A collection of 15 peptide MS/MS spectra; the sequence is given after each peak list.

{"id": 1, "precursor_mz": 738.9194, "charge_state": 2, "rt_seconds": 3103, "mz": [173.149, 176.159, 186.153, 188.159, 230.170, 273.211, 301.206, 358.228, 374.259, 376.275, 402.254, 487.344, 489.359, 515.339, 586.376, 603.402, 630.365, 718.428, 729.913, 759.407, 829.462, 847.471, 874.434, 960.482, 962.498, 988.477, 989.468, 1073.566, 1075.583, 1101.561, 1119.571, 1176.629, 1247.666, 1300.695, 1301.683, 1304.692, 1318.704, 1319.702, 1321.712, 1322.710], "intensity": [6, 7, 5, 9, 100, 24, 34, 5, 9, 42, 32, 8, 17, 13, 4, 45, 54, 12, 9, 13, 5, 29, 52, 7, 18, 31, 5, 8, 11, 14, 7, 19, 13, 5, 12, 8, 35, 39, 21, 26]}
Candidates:
#1 (+229.16)-ATLDEDNLK(+229.16) (prob. 99%)
Molecular formula: C58[13C]8H111N13[15N]2O22
Residues whose order the peaks leave open: none
Marked peaks: y_1 (376.275), y_2 (489.359), y_3 (603.402), y_4 (718.428), y_5 (847.471), y_6 (962.498), y_7 (1075.583), y_8 (1176.629), b_1 (301.206), b_2 (402.254), b_3 (515.339), b_4 (630.365), b_5 (759.407), b_6 (874.434), b_7 (988.477), b_8 (1101.561), y_3-NH3 (586.376), y_5-H2O (829.462), a_1 (273.211), a_2 (374.259), a_3 (487.344), a_7 (960.482), a_8 (1073.566), prec-H2O²⁺ (729.913), whole tag (230.170)

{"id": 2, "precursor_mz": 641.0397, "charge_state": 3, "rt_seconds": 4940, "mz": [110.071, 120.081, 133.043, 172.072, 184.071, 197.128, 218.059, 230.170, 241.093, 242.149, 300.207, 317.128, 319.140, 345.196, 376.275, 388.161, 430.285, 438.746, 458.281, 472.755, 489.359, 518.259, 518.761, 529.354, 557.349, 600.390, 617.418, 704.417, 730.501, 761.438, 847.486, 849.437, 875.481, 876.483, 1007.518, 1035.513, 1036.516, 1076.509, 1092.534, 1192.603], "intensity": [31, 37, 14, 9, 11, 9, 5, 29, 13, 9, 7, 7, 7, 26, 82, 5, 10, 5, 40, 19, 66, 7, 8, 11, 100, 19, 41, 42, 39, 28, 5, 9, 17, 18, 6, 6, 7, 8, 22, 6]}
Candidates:
#1 (+229.16)-DLVFGNC(+57.02)GVLQLK(+229.16) (prob. 99%)
Molecular formula: C81[13C]8H147N19[15N]2O23S
Residues whose order the peaks leave open: none
Marked peaks: y_1 (376.275), y_2 (489.359), y_3 (617.418), y_4 (730.501), b_1 (345.196), b_2 (458.281), b_3 (557.349), b_4 (704.417), b_5 (761.438), b_6 (875.481), b_7 (1035.513), b_8 (1092.534), y_3-NH3 (600.390), a_2 (430.285), a_3 (529.354), a_6 (847.486), a_7 (1007.518), int GN (172.072), int C(+57.02)G (218.059), int LQ (242.149), int C(+57.02)GV (317.128), int FGN (319.140), immonium F (120.081), immonium C(cam) (133.043), whole tag (230.170), b_6 iso1 (876.483), b_7 iso1 (1036.516)

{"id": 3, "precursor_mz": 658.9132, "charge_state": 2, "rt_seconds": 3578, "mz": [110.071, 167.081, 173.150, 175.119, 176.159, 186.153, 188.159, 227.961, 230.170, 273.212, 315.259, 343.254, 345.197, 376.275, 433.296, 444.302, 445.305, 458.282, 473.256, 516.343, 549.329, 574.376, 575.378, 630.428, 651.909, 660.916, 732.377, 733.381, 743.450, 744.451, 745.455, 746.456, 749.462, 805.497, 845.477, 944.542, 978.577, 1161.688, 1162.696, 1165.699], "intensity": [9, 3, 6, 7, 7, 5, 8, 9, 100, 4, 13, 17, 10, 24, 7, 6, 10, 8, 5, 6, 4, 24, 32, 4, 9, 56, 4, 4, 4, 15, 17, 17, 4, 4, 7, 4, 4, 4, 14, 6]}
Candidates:
#1 (+229.16)-ITALDPTK(+229.16) (prob. 85%)
Molecular formula: C54[13C]8H107N11[15N]2O17
Residues whose order the peaks leave open: A3-D5, P6-T7
Marked peaks: y_1 (376.275), y_3 (574.376), b_1 (343.254), b_2 (444.302), b_5 (743.450), a_1 (315.259), whole tag (230.170)

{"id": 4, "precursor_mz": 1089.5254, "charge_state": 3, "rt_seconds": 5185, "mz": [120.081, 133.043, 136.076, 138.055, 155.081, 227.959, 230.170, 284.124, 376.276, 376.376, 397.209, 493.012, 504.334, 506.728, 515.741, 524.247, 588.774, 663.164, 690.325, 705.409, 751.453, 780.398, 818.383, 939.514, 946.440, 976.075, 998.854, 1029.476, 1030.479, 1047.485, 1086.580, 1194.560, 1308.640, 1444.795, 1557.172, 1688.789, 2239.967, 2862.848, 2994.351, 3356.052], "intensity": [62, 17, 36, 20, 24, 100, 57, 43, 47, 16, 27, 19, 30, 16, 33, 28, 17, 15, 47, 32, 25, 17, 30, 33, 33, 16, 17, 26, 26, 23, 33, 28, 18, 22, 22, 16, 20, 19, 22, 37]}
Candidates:
#1 (+229.16)-C(+57.02)WNQQTFIESC(+57.02)TPGEIFSFSNQK(+229.16) (prob. 90%)
Molecular formula: C139[13C]8H218N34[15N]2O44S2
Residues whose order the peaks leave open: C1-N3, I8-I16, S18-F19, S20-N21
Marked peaks: y_1 (376.276), y_2 (504.334), y_4 (705.409), y_6 (939.514), y_7 (1086.580), b_3 (690.325), b_4 (818.383), b_5 (946.440), b_6 (1047.485), b_7 (1194.560), b_6-H2O (1029.476), int PGE (284.124), int PGEI (397.209), immonium F (120.081), immonium C(cam) (133.043), whole tag (230.170), b_6-H2O iso1 (1030.479)

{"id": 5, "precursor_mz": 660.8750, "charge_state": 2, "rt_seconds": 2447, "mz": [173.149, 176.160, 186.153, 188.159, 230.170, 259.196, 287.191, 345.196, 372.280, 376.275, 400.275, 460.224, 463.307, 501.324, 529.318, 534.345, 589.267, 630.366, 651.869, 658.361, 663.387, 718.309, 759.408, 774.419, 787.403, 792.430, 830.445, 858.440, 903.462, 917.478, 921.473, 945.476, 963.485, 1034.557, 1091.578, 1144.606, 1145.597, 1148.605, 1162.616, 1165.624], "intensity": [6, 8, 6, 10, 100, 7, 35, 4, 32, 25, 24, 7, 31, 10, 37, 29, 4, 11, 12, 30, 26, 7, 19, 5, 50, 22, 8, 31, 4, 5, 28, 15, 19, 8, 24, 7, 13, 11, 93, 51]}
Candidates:
#1 (+229.16)-GIEEEASK(+229.16) (prob. 99%)
Molecular formula: C51[13C]8H99N11[15N]2O20
Residues whose order the peaks leave open: none
Marked peaks: y_1 (376.275), y_2 (463.307), y_3 (534.345), y_4 (663.387), y_5 (792.430), y_6 (921.473), y_7 (1034.557), b_1 (287.191), b_2 (400.275), b_3 (529.318), b_4 (658.361), b_5 (787.403), b_6 (858.440), b_7 (945.476), y_5-H2O (774.419), y_6-H2O (903.462), a_1 (259.196), a_2 (372.280), a_3 (501.324), a_4 (630.366), a_5 (759.408), a_6 (830.445), a_7 (917.478), prec-H2O²⁺ (651.869), whole tag (230.170)

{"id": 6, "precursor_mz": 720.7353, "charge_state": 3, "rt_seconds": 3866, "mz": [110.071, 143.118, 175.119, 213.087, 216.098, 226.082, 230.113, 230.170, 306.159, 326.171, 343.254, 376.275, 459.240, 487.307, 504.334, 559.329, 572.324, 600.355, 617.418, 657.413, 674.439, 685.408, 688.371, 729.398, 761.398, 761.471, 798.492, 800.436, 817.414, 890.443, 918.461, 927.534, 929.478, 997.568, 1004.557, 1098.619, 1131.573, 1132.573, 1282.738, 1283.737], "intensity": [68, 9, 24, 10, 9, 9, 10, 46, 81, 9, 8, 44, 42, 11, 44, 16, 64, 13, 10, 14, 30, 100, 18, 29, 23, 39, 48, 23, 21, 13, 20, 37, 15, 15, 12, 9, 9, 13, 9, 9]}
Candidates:
#1 (+229.16)-NDLILETQNESGLQK(+229.16) (prob. 99%)
Molecular formula: C87[13C]8H160N22[15N]2O32
Residues whose order the peaks leave open: N1-D2, T7-Q8, N9-E10
Marked peaks: y_1 (376.275), y_2 (504.334), y_3 (617.418), y_4 (674.439), y_5 (761.471), y_7 (1004.557), b_2 (459.240), b_3 (572.324), b_4 (685.408), b_5 (798.492), b_6 (927.534), y_2-NH3 (487.307), y_4-NH3 (657.413), y_11-H2O²⁺ (729.398), int TQ (230.113), whole tag (230.170)

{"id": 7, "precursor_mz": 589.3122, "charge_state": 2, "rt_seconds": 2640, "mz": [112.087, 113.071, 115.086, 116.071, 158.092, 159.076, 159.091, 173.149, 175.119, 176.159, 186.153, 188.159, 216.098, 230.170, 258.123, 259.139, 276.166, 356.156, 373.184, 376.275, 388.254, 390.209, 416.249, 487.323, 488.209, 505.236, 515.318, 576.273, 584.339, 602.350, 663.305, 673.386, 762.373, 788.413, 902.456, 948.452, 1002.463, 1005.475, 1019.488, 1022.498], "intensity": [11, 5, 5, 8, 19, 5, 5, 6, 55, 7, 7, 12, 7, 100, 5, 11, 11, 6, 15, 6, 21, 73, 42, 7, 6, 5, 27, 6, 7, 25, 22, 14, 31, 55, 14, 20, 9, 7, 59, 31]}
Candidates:
#1 (+229.16)-WVSADNTR (prob. 99%)
Molecular formula: C48[13C]4H81N14[15N]O16
Residues whose order the peaks leave open: none
Marked peaks: y_1 (175.119), y_2 (276.166), y_3 (390.209), y_4 (505.236), y_5 (576.273), y_6 (663.305), y_7 (762.373), b_1 (416.249), b_2 (515.318), b_3 (602.350), b_4 (673.386), b_5 (788.413), b_6 (902.456), y_1-NH3 (158.092), y_2-NH3 (259.139), y_3-NH3 (373.184), y_4-NH3 (488.209), b_3-H2O (584.339), a_1 (388.254), a_2 (487.323), int SA (159.076), int NT (216.098), immonium R-NH3 (112.087), immonium W (159.091), whole tag (230.170)

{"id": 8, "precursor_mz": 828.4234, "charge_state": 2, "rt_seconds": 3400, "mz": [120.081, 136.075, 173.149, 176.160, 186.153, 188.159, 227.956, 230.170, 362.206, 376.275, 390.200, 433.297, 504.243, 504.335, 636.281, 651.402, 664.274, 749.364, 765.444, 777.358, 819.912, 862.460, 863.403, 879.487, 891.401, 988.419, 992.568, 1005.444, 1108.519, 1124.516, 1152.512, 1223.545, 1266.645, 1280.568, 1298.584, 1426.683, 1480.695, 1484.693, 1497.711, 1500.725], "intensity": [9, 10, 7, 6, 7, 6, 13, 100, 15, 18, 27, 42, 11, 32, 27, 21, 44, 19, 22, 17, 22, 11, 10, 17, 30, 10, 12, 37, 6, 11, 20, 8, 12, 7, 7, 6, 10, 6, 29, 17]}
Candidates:
#1 (+229.16)-C(+57.02)NC(+57.02)LNNFAGK(+229.16) (prob. 99%)
Molecular formula: C64[13C]8H116N18[15N]2O20S2
Residues whose order the peaks leave open: none
Marked peaks: y_1 (376.275), y_2 (433.297), y_3 (504.335), y_4 (651.402), y_5 (765.444), y_6 (879.487), y_7 (992.568), y_9 (1266.645), b_1 (390.200), b_2 (504.243), b_3 (664.274), b_4 (777.358), b_5 (891.401), b_6 (1005.444), b_7 (1152.512), b_8 (1223.545), b_9 (1280.568), y_6-NH3 (862.460), b_6-NH3 (988.419), a_1 (362.206), a_3 (636.281), a_4 (749.364), a_5 (863.403), a_7 (1124.516), prec-NH3²⁺ (819.912), immonium F (120.081), whole tag (230.170)

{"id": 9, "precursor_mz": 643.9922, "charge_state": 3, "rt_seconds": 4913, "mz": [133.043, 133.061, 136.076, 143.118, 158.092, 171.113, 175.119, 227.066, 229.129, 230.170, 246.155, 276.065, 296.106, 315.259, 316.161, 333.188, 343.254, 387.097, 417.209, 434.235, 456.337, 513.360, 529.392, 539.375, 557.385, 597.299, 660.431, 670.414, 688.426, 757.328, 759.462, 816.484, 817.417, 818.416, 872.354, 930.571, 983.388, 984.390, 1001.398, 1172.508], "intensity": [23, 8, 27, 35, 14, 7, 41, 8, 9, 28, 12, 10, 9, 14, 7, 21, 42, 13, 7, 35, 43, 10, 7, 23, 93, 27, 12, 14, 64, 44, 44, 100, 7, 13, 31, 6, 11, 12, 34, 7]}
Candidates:
#1 (+229.16)-LLTMAGIEDC(+57.02)YTSAR (prob. 99%)
Molecular formula: C79[13C]4H137N20[15N]O27S2
Residues whose order the peaks leave open: none
Marked peaks: y_1 (175.119), y_2 (246.155), y_3 (333.188), y_4 (434.235), y_5 (597.299), y_6 (757.328), y_7 (872.354), y_8 (1001.398), b_1 (343.254), b_2 (456.337), b_3 (557.385), b_4 (688.426), b_5 (759.462), b_6 (816.484), y_1-NH3 (158.092), y_2-NH3 (229.129), y_3-NH3 (316.161), y_4-NH3 (417.209), y_8-H2O (983.388), b_3-H2O (539.375), b_4-H2O (670.414), a_1 (315.259), a_3 (529.392), a_4 (660.431), int GI-CO (143.118), int GI (171.113), int DC(+57.02) (276.065), immonium C(cam) (133.043), immonium Y (136.076), whole tag (230.170), y_8-H2O iso1 (984.390)

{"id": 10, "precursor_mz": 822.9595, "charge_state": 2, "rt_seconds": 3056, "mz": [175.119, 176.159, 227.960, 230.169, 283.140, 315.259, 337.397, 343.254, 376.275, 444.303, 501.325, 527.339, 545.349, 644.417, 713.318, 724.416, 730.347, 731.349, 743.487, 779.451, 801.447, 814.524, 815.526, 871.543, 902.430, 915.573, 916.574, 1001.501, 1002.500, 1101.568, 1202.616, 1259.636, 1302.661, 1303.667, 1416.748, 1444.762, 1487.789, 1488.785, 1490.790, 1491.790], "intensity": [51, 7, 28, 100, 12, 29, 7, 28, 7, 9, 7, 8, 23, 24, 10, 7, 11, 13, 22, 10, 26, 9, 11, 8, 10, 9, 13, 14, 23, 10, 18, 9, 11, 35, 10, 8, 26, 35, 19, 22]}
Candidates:
#1 (+229.16)-ITTVVATPGQGTDR (prob. 99%)
Molecular formula: C67[13C]4H122N19[15N]O24
Residues whose order the peaks leave open: P8-D13
Marked peaks: y_1 (175.119), y_7 (730.347), y_9 (902.430), y_10 (1001.501), y_13 (1302.661), b_1 (343.254), b_2 (444.303), b_3 (545.349), b_4 (644.417), b_5 (743.487), b_6 (814.524), b_7 (915.573), y_7-NH3 (713.318), b_3-H2O (527.339), a_1 (315.259), int PGQ (283.140), whole tag (230.169)

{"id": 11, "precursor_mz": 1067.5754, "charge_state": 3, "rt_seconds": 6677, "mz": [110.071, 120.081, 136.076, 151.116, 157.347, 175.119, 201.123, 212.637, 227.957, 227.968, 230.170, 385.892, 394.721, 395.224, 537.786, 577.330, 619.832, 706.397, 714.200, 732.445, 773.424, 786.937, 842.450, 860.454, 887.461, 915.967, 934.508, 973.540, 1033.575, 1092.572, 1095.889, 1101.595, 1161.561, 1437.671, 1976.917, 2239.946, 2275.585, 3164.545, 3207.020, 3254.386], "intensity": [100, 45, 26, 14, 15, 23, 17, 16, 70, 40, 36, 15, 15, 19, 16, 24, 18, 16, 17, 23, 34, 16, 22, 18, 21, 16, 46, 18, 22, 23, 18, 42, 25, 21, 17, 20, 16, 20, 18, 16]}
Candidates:
#1 (+229.16)-LSDLDSLQHFLGQASAELQWLNEK(+229.16) (prob. 90%)
Molecular formula: C138[13C]8H228N34[15N]2O44
Residues whose order the peaks leave open: L1-D5, F10-Q13, A14-W20, L21-K24
Marked peaks: y_4 (732.445), b_5 (773.424), b_6 (860.454), b_7 (973.540), b_8 (1101.595), b_9²⁺ (619.832), b_13²⁺ (842.450), immonium H (110.071), immonium F (120.081), whole tag (230.170)

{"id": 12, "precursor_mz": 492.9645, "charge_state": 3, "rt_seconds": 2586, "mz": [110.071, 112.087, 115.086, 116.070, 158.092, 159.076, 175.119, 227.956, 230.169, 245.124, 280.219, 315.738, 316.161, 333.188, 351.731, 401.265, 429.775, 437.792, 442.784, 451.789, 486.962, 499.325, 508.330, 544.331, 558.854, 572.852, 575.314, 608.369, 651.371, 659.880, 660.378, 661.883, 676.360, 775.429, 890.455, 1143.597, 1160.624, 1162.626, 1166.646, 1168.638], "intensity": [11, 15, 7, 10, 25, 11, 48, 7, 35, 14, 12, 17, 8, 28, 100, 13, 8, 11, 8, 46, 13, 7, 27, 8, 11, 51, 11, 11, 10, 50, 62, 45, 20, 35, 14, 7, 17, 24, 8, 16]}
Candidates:
#1 (+229.16)-K(+229.16)DVTLEASR (prob. 99%)
Molecular formula: C58[13C]8H115N15[15N]2O20
Residues whose order the peaks leave open: none
Marked peaks: y_1 (175.119), y_3 (333.188), y_5 (575.314), y_6 (676.360), y_7 (775.429), y_8 (890.455), b_2²⁺ (351.731), b_3²⁺ (401.265), b_4²⁺ (451.789), b_5²⁺ (508.330), b_6²⁺ (572.852), b_7²⁺ (608.369), y_1-NH3 (158.092), y_2-NH3 (245.124), y_3-NH3 (316.161), b_4-H2O²⁺ (442.784), b_5-H2O²⁺ (499.325), prec-H2O³⁺ (486.962), int AS (159.076), immonium R-NH3 (112.087), whole tag (230.169)

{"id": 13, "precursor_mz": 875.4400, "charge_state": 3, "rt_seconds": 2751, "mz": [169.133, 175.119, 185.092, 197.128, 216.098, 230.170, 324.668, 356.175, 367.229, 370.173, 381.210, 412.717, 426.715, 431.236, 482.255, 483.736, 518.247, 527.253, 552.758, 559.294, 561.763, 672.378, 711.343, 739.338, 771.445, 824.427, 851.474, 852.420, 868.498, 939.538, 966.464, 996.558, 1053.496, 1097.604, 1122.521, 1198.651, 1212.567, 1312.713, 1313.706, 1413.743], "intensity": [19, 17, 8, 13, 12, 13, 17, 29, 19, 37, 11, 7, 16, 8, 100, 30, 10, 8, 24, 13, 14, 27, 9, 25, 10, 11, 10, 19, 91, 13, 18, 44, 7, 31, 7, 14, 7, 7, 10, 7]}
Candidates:
#1 (+229.16)-HDPC(+57.02)LNSSATNTTGAPVLQQQR (prob. 99%)
Molecular formula: C105[13C]4H179N34[15N]O38S
Residues whose order the peaks leave open: P3-C4, S8-A9, T10-N11
Marked peaks: y_1 (175.119), y_3 (431.236), y_4 (559.294), y_5 (672.378), y_6 (771.445), y_7 (868.498), y_8 (939.538), y_9 (996.558), y_10 (1097.604), y_11 (1198.651), y_13 (1413.743), b_1 (367.229), b_2 (482.255), b_4 (739.338), b_4²⁺ (370.173), b_5 (852.420), b_5²⁺ (426.715), b_6 (966.464), b_6²⁺ (483.736), b_7 (1053.496), b_7²⁺ (527.253), y_7-NH3 (851.474), b_7-H2O²⁺ (518.247), b_8-H2O (1122.521), b_8-H2O²⁺ (561.763), a_4 (711.343), a_5 (824.427), int PV-CO (169.133), int PV (197.128), int TN (216.098), whole tag (230.170)

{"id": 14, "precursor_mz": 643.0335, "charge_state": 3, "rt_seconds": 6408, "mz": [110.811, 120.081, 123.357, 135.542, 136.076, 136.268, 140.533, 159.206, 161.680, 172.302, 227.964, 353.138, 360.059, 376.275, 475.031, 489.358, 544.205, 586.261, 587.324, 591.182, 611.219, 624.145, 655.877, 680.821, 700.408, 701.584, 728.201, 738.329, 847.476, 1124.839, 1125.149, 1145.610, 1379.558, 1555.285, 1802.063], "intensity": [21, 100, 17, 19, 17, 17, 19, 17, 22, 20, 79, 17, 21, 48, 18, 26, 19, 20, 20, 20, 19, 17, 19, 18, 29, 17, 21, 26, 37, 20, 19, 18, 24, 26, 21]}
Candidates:
#1 (+229.16)-LEDLFVESFEIK(+229.16) (prob. 90%)
Molecular formula: C85[13C]8H145N15[15N]2O26
Residues whose order the peaks leave open: L1-D3, V6-E10
Marked peaks: y_1 (376.275), y_2 (489.358), b_3 (587.324), b_4 (700.408), b_5 (847.476), immonium F (120.081)

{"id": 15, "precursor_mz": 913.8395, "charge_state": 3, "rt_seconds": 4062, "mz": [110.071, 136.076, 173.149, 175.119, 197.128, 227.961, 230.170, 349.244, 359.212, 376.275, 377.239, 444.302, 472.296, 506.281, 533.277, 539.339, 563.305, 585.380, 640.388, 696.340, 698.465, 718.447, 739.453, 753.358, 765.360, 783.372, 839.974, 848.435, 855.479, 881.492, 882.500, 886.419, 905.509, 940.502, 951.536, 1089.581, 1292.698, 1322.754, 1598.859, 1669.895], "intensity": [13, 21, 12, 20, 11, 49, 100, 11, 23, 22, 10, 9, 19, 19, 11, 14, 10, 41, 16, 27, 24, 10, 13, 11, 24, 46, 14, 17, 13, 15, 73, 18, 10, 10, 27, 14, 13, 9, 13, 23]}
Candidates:
#1 (+229.16)-EIIIYPDDENK(+229.16)PPIGQGLNR (prob. 90%)
Molecular formula: C117[13C]8H201N29[15N]2O37
Residues whose order the peaks leave open: Y5-K11, P12-N19
Marked peaks: y_1 (175.119), y_9 (951.536), b_1 (359.212), b_2 (472.296), b_3 (585.380), b_4 (698.465), a_2 (444.302), immonium Y (136.076), whole tag (230.170)

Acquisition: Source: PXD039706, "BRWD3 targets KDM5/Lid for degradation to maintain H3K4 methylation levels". Species sampled: Drosophila melanogaster. 18-24 h embryos lysed in NP40 buffer; anti-HA magnetic bead IP; methanol/chloroform precipitation, trypsin digestion, TMT10plex labelling, pooled; MudPIT (C18/SCX) nanoLC-MS/MS with data-dependent HCD on Orbitrap. Sample details: material: embryos; time: 18-24 h after egg laying; extract: anti-HA immunoprecipitation; mixed conditions: BRWD3-HA IP and Oregon-R control IP, 3 replicates each. Digestion protease: trypsin. Which instrument and fragmentation? Orbitrap Fusion and HCD.